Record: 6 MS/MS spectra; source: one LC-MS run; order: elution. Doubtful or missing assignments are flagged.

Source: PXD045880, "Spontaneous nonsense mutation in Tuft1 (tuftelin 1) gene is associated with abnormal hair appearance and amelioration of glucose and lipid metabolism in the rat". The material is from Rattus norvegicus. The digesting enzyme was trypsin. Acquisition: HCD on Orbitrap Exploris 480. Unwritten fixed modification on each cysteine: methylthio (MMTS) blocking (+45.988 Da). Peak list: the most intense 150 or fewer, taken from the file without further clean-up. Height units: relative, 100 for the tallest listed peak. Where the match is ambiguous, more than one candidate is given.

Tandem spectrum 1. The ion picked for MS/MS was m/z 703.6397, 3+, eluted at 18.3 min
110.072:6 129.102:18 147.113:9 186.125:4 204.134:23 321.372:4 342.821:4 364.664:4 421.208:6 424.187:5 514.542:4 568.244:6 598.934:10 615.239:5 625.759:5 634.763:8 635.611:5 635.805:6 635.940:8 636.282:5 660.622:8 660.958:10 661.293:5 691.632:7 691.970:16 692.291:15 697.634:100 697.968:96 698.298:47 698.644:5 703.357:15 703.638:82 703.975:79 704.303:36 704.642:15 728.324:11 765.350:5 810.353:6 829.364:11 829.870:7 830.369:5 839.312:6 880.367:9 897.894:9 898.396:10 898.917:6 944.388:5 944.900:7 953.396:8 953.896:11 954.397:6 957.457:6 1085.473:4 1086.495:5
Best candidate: EGQHEEEGKEDLHEEEGK (90%)
Ions assigned: precursor-H2O^3 at 697.63; precursor-H2O^3 iso1 at 697.97; precursor^3 at 703.64; precursor^3 iso1 at 703.98; precursor-H2O^3 iso2 at 698.30; y2 at 204.13; y1-H2O at 129.10; y6 at 728.32; b16^2 iso1 at 953.90; y14^2 at 829.36; y17^3 iso1 at 660.96; y15^3 at 598.93; y15^2 iso1 at 898.40; y1 at 147.11; y15^2 at 897.89; b15-NH3^2 at 880.37; b16^2 at 953.40; b11^2 at 634.76; y17^3 at 660.62; y14^2 iso1 at 829.87; b7 at 839.31; b10-H2O^2 at 568.24; y11^2 at 635.81; y7^2 at 421.21; b16^2 iso2 at 954.40; imm(H) at 110.07; b16-H2O^2 at 944.39; b11-H2O^2 at 625.76; y17^3 iso2 at 661.29; y14^2 iso2 at 830.37; y9 at 1085.47; y6^2 at 364.66; y2-H2O at 186.13

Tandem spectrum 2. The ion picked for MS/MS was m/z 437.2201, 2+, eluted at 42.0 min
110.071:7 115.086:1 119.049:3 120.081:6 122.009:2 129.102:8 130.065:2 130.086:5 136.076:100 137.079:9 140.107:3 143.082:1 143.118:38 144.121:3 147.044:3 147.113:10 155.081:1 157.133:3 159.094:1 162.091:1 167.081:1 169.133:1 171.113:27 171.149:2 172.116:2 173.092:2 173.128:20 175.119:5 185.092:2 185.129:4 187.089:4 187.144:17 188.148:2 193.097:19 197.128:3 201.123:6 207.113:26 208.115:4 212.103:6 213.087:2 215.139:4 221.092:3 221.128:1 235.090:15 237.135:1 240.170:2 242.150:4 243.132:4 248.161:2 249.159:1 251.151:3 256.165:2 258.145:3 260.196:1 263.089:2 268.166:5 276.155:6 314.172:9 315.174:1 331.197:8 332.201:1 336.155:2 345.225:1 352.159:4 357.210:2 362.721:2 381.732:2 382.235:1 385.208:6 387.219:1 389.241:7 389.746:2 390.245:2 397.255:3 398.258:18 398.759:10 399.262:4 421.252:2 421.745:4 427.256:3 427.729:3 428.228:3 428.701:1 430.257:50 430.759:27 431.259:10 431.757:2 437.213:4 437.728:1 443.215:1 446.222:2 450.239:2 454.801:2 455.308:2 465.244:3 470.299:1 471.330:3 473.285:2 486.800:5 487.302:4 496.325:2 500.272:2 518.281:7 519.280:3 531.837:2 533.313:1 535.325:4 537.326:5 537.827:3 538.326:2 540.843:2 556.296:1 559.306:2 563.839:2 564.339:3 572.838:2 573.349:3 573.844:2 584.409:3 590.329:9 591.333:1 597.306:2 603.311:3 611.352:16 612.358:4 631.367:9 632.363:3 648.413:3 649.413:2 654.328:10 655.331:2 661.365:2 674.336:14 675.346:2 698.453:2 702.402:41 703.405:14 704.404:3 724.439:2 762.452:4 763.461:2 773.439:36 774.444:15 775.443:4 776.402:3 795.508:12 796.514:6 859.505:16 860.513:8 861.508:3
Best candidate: CIDVHLK (90%)
Organism: Rattus norvegicus
Ions assigned: y5 at 611.35; y1 at 147.11; y1-H2O at 129.10; imm(H) at 110.07; y1-NH3 at 130.09; y5 iso1 at 612.36; y3 at 397.26; y4 at 496.33; a1 at 122.01; y6 at 724.44; y6^2 at 362.72; b2 at 263.09; y2 at 260.20

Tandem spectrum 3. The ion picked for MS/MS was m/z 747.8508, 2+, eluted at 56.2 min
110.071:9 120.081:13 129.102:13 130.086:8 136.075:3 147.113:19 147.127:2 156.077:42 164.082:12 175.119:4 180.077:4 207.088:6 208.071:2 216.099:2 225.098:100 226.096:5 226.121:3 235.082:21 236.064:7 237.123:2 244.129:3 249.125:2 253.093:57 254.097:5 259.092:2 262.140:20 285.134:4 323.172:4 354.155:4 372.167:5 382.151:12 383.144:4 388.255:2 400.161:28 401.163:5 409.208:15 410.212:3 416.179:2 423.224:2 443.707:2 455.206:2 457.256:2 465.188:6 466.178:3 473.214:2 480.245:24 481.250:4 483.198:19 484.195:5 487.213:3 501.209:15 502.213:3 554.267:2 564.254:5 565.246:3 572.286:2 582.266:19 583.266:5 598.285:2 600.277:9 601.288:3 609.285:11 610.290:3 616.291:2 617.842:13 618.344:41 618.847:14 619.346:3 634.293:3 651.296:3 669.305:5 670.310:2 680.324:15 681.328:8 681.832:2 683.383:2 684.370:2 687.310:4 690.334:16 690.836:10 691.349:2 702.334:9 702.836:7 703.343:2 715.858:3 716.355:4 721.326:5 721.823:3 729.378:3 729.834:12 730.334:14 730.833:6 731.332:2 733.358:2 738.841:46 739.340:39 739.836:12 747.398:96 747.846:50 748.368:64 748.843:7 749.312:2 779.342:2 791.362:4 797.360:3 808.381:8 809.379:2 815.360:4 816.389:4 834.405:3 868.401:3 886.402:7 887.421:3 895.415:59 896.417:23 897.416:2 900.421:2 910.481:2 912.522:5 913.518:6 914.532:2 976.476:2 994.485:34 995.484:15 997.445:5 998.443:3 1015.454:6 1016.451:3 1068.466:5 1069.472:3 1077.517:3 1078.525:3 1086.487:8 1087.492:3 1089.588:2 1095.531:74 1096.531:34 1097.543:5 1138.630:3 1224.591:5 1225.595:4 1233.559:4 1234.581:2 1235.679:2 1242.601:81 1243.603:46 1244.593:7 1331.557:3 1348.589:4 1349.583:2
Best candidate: QWIDHGYWFDK (75%); or none of these (25%)
Ions assigned: precursor^2 at 747.85; precursor-H2O^2 at 738.84; precursor-H2O^2 iso1 at 739.34; y2 at 262.14; y9-NH3^2 at 582.27; y1 at 147.11; b5 at 680.32; y3 at 409.21; y1-H2O at 129.10; imm(F) at 120.08; precursor-H2O^2 iso2 at 739.84; imm(H) at 110.07; b8 at 1086.49; b5 iso1 at 681.33; y1-NH3 at 130.09; b8-H2O at 1068.47; b10 at 1348.59; y6 at 815.36; b9 at 1233.56; b8 iso1 at 1087.49; b8-H2O iso1 at 1069.47; y2-H2O at 244.13; y3 iso1 at 410.21; imm(Y) at 136.08; y6-H2O at 797.36; b10-NH3 at 1331.56; b10 iso1 at 1349.58; b7 at 900.42

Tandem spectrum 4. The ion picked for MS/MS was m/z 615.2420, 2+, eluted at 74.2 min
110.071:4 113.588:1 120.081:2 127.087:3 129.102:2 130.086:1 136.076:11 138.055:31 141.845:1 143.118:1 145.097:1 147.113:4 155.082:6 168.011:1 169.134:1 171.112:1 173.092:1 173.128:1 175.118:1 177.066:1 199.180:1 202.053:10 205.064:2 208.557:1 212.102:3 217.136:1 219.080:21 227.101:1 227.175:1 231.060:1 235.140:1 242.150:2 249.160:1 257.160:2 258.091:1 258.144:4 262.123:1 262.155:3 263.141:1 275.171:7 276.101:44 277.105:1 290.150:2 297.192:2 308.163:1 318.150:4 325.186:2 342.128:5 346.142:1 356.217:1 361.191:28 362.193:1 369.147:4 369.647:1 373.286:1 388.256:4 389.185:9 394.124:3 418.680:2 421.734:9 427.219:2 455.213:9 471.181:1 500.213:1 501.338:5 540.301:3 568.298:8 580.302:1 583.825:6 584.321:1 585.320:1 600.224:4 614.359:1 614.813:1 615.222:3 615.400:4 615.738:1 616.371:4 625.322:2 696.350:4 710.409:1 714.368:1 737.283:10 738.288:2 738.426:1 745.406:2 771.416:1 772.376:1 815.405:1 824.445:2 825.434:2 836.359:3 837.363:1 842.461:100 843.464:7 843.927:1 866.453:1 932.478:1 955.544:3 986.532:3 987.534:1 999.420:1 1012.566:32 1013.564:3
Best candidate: DDYVHEFCR (90%)
Ions assigned: imm(Y) at 136.08; y5 at 737.28; y4 at 600.22; y5^2 at 369.15; imm(H) at 110.07; b3 at 394.12; y6 at 836.36; imm(F) at 120.08; y5 iso1 at 738.29; y6^2 at 418.68; b2 at 231.06; y1 at 175.12; y7^2 at 500.21; y6 iso1 at 837.36; y3 at 471.18; y7 at 999.42; y5^2 iso1 at 369.65
Apparently also in the isolation window: AM[Oxidation]GLPEDLIQK/2 at m/z 615.83, with y1 at 147.11; b2 at 219.08; y2 at 275.17; b3 at 276.10; y3 at 388.26; b4 at 389.19; y4 at 501.34; y6 at 745.41; y7 at 842.46; y8 at 955.54; y9 at 1012.57

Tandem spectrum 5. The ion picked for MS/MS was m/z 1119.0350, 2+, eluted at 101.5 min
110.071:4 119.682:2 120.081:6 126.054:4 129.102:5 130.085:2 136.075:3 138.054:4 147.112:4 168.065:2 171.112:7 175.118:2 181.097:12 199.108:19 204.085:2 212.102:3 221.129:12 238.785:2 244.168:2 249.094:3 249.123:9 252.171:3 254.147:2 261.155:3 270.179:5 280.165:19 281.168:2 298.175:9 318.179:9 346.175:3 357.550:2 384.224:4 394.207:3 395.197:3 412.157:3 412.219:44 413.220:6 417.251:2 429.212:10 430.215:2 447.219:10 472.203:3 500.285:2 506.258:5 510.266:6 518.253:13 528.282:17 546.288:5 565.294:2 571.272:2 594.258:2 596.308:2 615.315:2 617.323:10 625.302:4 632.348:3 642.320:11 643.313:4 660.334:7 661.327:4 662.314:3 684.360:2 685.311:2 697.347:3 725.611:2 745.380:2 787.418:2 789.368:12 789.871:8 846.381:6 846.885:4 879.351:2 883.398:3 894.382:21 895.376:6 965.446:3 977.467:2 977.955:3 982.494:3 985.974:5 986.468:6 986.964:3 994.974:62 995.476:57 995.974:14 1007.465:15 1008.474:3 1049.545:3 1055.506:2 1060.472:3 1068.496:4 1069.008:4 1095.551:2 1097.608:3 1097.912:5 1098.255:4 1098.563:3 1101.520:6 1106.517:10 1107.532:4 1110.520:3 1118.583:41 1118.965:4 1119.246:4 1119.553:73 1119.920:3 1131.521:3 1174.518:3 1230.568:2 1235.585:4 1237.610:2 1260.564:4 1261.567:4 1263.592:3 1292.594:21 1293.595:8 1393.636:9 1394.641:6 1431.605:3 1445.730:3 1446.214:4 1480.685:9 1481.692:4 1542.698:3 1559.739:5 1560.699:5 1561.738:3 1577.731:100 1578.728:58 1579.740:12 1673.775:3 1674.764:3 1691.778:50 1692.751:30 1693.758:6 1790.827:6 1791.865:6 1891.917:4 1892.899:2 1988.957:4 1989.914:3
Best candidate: TFPTVNPSTGEVICQVAEGNK (99%)
Organism: Rattus norvegicus
Ions assigned: y15 at 1577.73; y19^2 at 994.97; y15 iso1 at 1578.73; y19^2 iso1 at 995.48; y16 at 1691.78; PTVN internal at 412.22; y12 at 1292.59; y8 at 894.38; PTV-H2O internal at 280.17; PT internal at 199.11; b5-H2O at 528.28; y9 at 1007.47; y19^2 iso2 at 995.97; y5 at 518.25; y15 iso2 at 1579.74; a2 at 221.13; y15^2 at 789.37; PT-H2O internal at 181.10; b6-H2O at 642.32; b4-H2O at 429.21; y6 at 617.32; b4 at 447.22; y10 at 1106.52; y13 at 1393.64; b2 at 249.12; y3 at 318.18; y14 at 1480.69; PTV internal at 298.18; y15^2 iso1 at 789.87; y12 iso1 at 1293.60; b6 at 660.33; VA internal at 171.11; y19-NH3^2 at 986.47; b17 at 1790.83; PTVN internal iso1 at 413.22; imm(F) at 120.08; y13 iso1 at 1394.64; y16^2 at 846.38; y1-H2O at 129.10; y15-NH3 at 1560.70; y19-H2O^2 at 985.97; b5 at 546.29; y15-H2O at 1559.74; y14 iso1 at 1481.69; b6-NH3 at 643.31; y11 at 1235.59; y18 at 1891.92; y16^2 iso1 at 846.89; y1 at 147.11; y19 at 1988.96; y20^2 at 1068.50; y2 at 261.16; y9 iso1 at 1008.47; b3 at 346.18; y16-H2O at 1673.78; y19-NH3^2 iso1 at 986.96; NP internal at 212.10; b11 at 1131.52; precursor-NH3^2 at 1110.52; PSTGE internal at 472.20; y7 at 745.38; PSTGEV internal at 571.27; y1-NH3 at 130.09; b4-H2O iso1 at 430.22; PTV-H2O internal iso1 at 281.17

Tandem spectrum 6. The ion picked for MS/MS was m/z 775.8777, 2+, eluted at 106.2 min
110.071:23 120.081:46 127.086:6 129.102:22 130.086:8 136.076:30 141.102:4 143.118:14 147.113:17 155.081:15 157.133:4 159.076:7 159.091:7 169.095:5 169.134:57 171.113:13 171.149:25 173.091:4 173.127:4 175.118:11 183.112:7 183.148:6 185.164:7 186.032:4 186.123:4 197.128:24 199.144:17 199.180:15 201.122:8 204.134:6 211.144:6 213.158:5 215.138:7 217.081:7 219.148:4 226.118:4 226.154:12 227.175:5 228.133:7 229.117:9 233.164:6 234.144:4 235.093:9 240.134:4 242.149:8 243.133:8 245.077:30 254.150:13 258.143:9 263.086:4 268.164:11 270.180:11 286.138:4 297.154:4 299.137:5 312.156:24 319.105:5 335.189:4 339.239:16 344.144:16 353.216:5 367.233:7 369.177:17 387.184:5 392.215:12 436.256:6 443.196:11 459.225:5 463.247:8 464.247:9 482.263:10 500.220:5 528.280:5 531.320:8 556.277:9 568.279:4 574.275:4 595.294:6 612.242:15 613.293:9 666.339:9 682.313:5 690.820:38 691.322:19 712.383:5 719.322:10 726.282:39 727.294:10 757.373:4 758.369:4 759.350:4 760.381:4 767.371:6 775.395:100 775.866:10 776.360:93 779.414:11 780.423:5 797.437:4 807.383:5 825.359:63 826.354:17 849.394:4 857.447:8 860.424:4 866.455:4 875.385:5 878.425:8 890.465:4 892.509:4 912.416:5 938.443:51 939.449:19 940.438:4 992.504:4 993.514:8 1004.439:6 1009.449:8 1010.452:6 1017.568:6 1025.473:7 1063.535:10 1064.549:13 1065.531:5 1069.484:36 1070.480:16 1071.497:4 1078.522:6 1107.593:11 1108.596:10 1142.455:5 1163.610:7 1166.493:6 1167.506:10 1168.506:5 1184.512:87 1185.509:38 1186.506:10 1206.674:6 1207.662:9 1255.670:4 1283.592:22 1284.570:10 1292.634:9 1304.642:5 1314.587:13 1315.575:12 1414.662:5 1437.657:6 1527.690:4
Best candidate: LGPVDMLVNCAGTSK (99%)
Organism: Rattus norvegicus
Ions assigned: y11 at 1184.51; y8 at 825.36; y9 at 938.44; y7 at 726.28; y13^2 at 690.82; y11 iso1 at 1185.51; y10 at 1069.48; PVD internal at 312.16; y12 at 1283.59; y1-H2O at 129.10; y13^2 iso1 at 691.32; y9 iso1 at 939.45; y1 at 147.11; GPVD internal at 369.18; a4 at 339.24; y10 iso1 at 1070.48; y6 at 612.24; a2 at 143.12; GPV internal at 254.15; b2 at 171.11; y4 at 392.22; b3 at 268.16; PVDM internal at 443.20; y11 iso2 at 1186.51; b5 at 482.26; y14^2 at 719.32; y11-NH3 at 1167.51; b6 at 613.29; b5-H2O at 464.25; PVDML internal at 556.28; y5 at 463.25; y1-NH3 at 130.09; b4 at 367.23; y11-H2O at 1166.49; y14 at 1437.66; precursor-NH3^2 at 767.37; b6-H2O at 595.29; y11-NH3 iso1 at 1168.51; y13-NH3^2 at 682.31; VDML internal at 459.23; y3 at 335.19; y2 at 234.14